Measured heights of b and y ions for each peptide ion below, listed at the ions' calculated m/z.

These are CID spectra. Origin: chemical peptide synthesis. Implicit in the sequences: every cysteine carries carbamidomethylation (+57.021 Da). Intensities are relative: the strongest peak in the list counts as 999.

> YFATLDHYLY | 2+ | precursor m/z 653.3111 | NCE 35
mz[182.08] = 3 <y1>
mz[295.17] = 60 <y2>
mz[311.14] = 234 <b2>
mz[382.18] = 90 <b3>
mz[412.20] = 3 <y6^2>
mz[458.23] = 20 <y3>
mz[462.73] = 1 <y7^2>
mz[483.22] = 52 <b4>
mz[498.25] = 19 <y8^2>
mz[506.23] = 61 <b8^2>
mz[562.77] = 419 <b9^2>
mz[571.78] = 15 <y9^2>
mz[595.29] = 50 <y4>
mz[596.31] = 61 <b5>
mz[710.31] = 163 <y5>
mz[711.33] = 61 <b6>
mz[823.40] = 129 <y6>
mz[848.39] = 45 <b7>
mz[924.45] = 254 <y7>
mz[995.48] = 572 <y8>
mz[1011.46] = 184 <b8>
mz[1124.54] = 999 <b9>
mz[1142.55] = 29 <y9>

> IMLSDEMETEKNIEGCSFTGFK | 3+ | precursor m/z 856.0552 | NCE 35
mz[245.13] = 13 <b2>
mz[294.18] = 21 <y2>
mz[300.16] = 16 <y5^2>
mz[351.20] = 19 <y3>
mz[358.22] = 15 <b3>
mz[445.25] = 18 <b4>
mz[452.21] = 27 <y8^2>
mz[452.25] = 27 <y4>
mz[516.73] = 33 <y9^2>
mz[560.27] = 55 <b5>
mz[599.32] = 74 <y5>
mz[630.29] = 56 <y11^2>
mz[654.30] = 38 <b11^2>
mz[686.35] = 84 <y6>
mz[689.32] = 78 <b6>
mz[694.34] = 70 <y12^2>
mz[711.32] = 180 <b12^2>
mz[758.86] = 112 <y13^2>
mz[767.86] = 119 <b13^2>
mz[809.38] = 86 <y14^2>
mz[820.36] = 230 <b7>
mz[832.38] = 146 <b14^2>
mz[846.38] = 46 <y7>
mz[860.89] = 18 <b15^2>
mz[873.90] = 39 <y15^2>
mz[903.40] = 191 <y8>
mz[939.42] = 62 <y16^2>
mz[949.40] = 43 <b8>
mz[984.42] = 32 <b17^2>
mz[1003.95] = 54 <y17^2>
mz[1032.45] = 230 <y9>
mz[1050.45] = 29 <b9>
mz[1057.96] = 44 <b18^2>
mz[1061.46] = 126 <y18^2>
mz[1104.97] = 250 <y19^2>
mz[1108.48] = 49 <b19^2>
mz[1136.99] = 25 <b20^2>
mz[1145.53] = 44 <y10>
mz[1161.52] = 999 <y20^2>
mz[1179.49] = 39 <b10>
mz[1210.53] = 31 <b21^2>
mz[1227.04] = 76 <y21^2>
mz[1259.57] = 22 <y11>
mz[1307.59] = 27 <b11>
mz[1387.67] = 25 <y12>
mz[1421.63] = 33 <b12>
mz[1534.71] = 19 <b13>
mz[1617.76] = 2 <y14>
mz[1663.76] = 6 <b14>
mz[1880.81] = 2 <b16>

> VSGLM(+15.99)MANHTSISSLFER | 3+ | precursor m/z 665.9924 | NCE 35
mz[187.11] = 2 <b2>
mz[226.12] = 23 <y3^2>
mz[244.13] = 16 <b3>
mz[282.66] = 6 <y4^2>
mz[304.16] = 23 <y2>
mz[326.18] = 11 <y5^2>
mz[357.21] = 35 <b4>
mz[369.69] = 17 <y6^2>
mz[426.23] = 16 <y7^2>
mz[451.23] = 139 <y3>
mz[479.22] = 19 <b9^2>
mz[504.25] = 31 <b5>
mz[520.27] = 26 <y9^2>
mz[529.74] = 61 <b10^2>
mz[564.31] = 198 <y4>
mz[573.26] = 107 <b11^2>
mz[588.80] = 68 <y10^2>
mz[629.80] = 82 <b12^2>
mz[635.29] = 49 <b6>
mz[645.83] = 217 <y11^2>
mz[651.35] = 277 <y5>
mz[673.32] = 26 <b13^2>
mz[681.34] = 103 <y12^2>
mz[706.33] = 26 <b7>
mz[716.83] = 20 <b14^2>
mz[738.38] = 493 <y6>
mz[746.86] = 220 <y13^2>
mz[773.37] = 69 <b15^2>
mz[820.37] = 600 <b8>
mz[820.38] = 600 <y14^2>
mz[846.91] = 25 <b16^2>
mz[851.46] = 143 <y7>
mz[876.92] = 59 <y15^2>
mz[905.43] = 999 <y16^2>
mz[911.43] = 21 <b17^2>
mz[938.49] = 114 <y8>
mz[948.95] = 525 <y17^2>
mz[957.43] = 14 <b9>
mz[1039.54] = 39 <y9>
mz[1058.48] = 13 <b10>
mz[1145.51] = 31 <b11>
mz[1176.60] = 5 <y10>
mz[1258.59] = 7 <b12>
mz[1290.64] = 1 <y11>
mz[1345.62] = 3 <b13>

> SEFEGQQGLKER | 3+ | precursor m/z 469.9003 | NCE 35
mz[152.58] = 2 <y2^2>
mz[175.12] = 31 <y1>
mz[216.63] = 10 <y3^2>
mz[217.08] = 657 <b2>
mz[273.17] = 4 <y4^2>
mz[301.68] = 19 <y5^2>
mz[304.16] = 9 <y2>
mz[364.15] = 123 <b3>
mz[365.71] = 42 <y6^2>
mz[429.74] = 43 <y7^2>
mz[432.26] = 19 <y3>
mz[458.25] = 999 <y8^2>
mz[493.19] = 79 <b4>
mz[522.78] = 829 <y9^2>
mz[545.34] = 9 <y4>
mz[550.21] = 11 <b5>
mz[602.36] = 12 <y5>
mz[617.29] = 36 <b11^2>
mz[660.83] = 30 <y11^2>
mz[678.27] = 74 <b6>
mz[730.42] = 5 <y6>
mz[806.33] = 4 <b7>
mz[863.35] = 1 <b8>
mz[915.50] = 1 <y8>
mz[976.44] = 1 <b9>
mz[1191.61] = 1 <y10>

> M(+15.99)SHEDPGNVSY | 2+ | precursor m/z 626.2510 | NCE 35
mz[182.08] = 43 <y1>
mz[235.07] = 2 <b2>
mz[269.11] = 478 <y2>
mz[357.13] = 1 <b6^2>
mz[368.18] = 89 <y3>
mz[372.13] = 5 <b3>
mz[385.64] = 3 <b7^2>
mz[442.66] = 157 <b8^2>
mz[482.22] = 12 <y4>
mz[492.20] = 639 <b9^2>
mz[501.18] = 19 <b4>
mz[509.22] = 5 <y9^2>
mz[535.71] = 999 <b10^2>
mz[539.25] = 5 <y5>
mz[616.20] = 278 <b5>
mz[636.30] = 198 <y6>
mz[713.26] = 7 <b6>
mz[751.33] = 14 <y7>
mz[770.28] = 26 <b7>
mz[880.37] = 5 <y8>
mz[884.32] = 263 <b8>
mz[983.39] = 854 <b9>
mz[1017.43] = 2 <y9>
mz[1070.42] = 51 <b10>
mz[1104.46] = 1 <y10>

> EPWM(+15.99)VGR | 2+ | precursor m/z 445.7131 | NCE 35
mz[175.12] = 69 <y1>
mz[227.10] = 5 <b2>
mz[232.14] = 999 <y2>
mz[331.21] = 588 <y3>
mz[332.67] = 799 <y5^2>
mz[381.19] = 3 <y6^2>
mz[478.24] = 169 <y4>
mz[560.22] = 4 <b4>
mz[659.29] = 7 <b5>
mz[664.32] = 116 <y5>
mz[716.31] = 2 <b6>
mz[761.38] = 6 <y6>

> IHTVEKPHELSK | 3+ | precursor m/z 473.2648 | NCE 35
mz[147.11] = 8 <y1>
mz[174.12] = 1 <y3^2>
mz[226.14] = 18 <b4^2>
mz[234.14] = 87 <y2>
mz[251.15] = 288 <b2>
mz[307.17] = 1 <y5^2>
mz[347.23] = 23 <y3>
mz[352.20] = 28 <b3>
mz[355.70] = 73 <y6^2>
mz[403.23] = 3 <b7^2>
mz[419.74] = 74 <y7^2>
mz[451.27] = 10 <b4>
mz[476.27] = 7 <y4>
mz[484.26] = 24 <y8^2>
mz[533.80] = 114 <y9^2>
mz[536.28] = 6 <b9^2>
mz[580.31] = 33 <b5>
mz[584.32] = 999 <y10^2>
mz[592.82] = 11 <b10^2>
mz[613.33] = 17 <y5>
mz[636.34] = 87 <b11^2>
mz[652.85] = 30 <y11^2>
mz[708.40] = 7 <b6>
mz[710.38] = 73 <y6>
mz[805.46] = 1 <b7>
mz[838.48] = 12 <y7>
mz[942.52] = 1 <b8>
mz[967.52] = 13 <y8>
mz[1066.59] = 1 <y9>

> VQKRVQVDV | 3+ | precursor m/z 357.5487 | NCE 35
mz[118.09] = 31 <y1>
mz[228.13] = 3 <b2>
mz[233.11] = 22 <y2>
mz[306.20] = 1 <b5^2>
mz[332.18] = 2 <y3>
mz[370.23] = 5 <b6^2>
mz[419.77] = 77 <b7^2>
mz[422.26] = 5 <y7^2>
mz[460.24] = 1 <y4>
mz[477.28] = 999 <b8^2>
mz[486.29] = 17 <y8^2>
mz[512.33] = 1 <b4>
mz[559.31] = 1 <y5>
mz[611.40] = 2 <b5>
mz[739.46] = 1 <b6>
mz[838.53] = 1 <b7>

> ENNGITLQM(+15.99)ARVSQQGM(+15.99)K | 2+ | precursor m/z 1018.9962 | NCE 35
mz[294.15] = 4 <y2>
mz[351.17] = 23 <y3>
mz[415.16] = 12 <b4>
mz[479.23] = 43 <y4>
mz[510.77] = 18 <y9^2>
mz[528.24] = 30 <b5>
mz[584.28] = 8 <y10^2>
mz[607.29] = 62 <y5>
mz[622.81] = 15 <b11^2>
mz[648.31] = 7 <y11^2>
mz[672.34] = 9 <b12^2>
mz[694.32] = 76 <y6>
mz[704.86] = 60 <y12^2>
mz[742.37] = 22 <b7>
mz[755.38] = 53 <y13^2>
mz[793.39] = 72 <y7>
mz[840.43] = 67 <y15^2>
mz[870.43] = 30 <b8>
mz[872.43] = 42 <b16^2>
mz[897.45] = 61 <y16^2>
mz[945.94] = 999 <b17^2>
mz[949.49] = 101 <y8>
mz[1020.53] = 5 <y9>
mz[1088.50] = 5 <b10>
mz[1167.56] = 74 <y10>
mz[1244.61] = 37 <b11>
mz[1295.62] = 95 <y11>
mz[1343.67] = 110 <b12>
mz[1408.70] = 44 <y12>
mz[1430.71] = 60 <b13>
mz[1509.75] = 109 <y13>
mz[1558.76] = 90 <b14>
mz[1622.84] = 47 <y14>
mz[1686.82] = 66 <b15>
mz[1743.84] = 18 <b16>

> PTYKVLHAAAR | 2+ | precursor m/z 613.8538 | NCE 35
mz[175.12] = 18 <y1>
mz[199.11] = 29 <b2>
mz[246.16] = 45 <y2>
mz[263.15] = 4 <y5^2>
mz[295.17] = 5 <b5^2>
mz[317.19] = 76 <y3>
mz[362.17] = 97 <b3>
mz[369.22] = 31 <y7^2>
mz[388.23] = 270 <y4>
mz[420.24] = 7 <b7^2>
mz[433.27] = 96 <y8^2>
mz[490.27] = 321 <b4>
mz[491.28] = 89 <b9^2>
mz[514.80] = 636 <y9^2>
mz[525.29] = 585 <y5>
mz[565.33] = 334 <y10^2>
mz[589.33] = 290 <b5>
mz[638.37] = 999 <y6>
mz[702.42] = 288 <b6>
mz[737.44] = 928 <y7>
mz[839.48] = 156 <b7>
mz[865.54] = 329 <y8>
mz[910.51] = 96 <b8>
mz[981.55] = 54 <b9>
mz[1028.60] = 181 <y9>
mz[1052.59] = 87 <b10>
mz[1129.65] = 27 <y10>

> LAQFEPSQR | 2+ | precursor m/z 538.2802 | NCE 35
mz[175.12] = 15 <y1>
mz[185.13] = 43 <b2>
mz[244.13] = 28 <y4^2>
mz[303.18] = 10 <y2>
mz[308.66] = 5 <y5^2>
mz[313.19] = 176 <b3>
mz[382.19] = 1 <y6^2>
mz[390.21] = 54 <y3>
mz[446.22] = 586 <y7^2>
mz[460.26] = 123 <b4>
mz[481.74] = 72 <y8^2>
mz[487.26] = 999 <y4>
mz[589.30] = 395 <b5>
mz[616.30] = 347 <y5>
mz[686.35] = 11 <b6>
mz[763.37] = 603 <y6>
mz[773.38] = 5 <b7>
mz[891.43] = 84 <y7>
mz[901.44] = 24 <b8>
mz[962.47] = 16 <y8>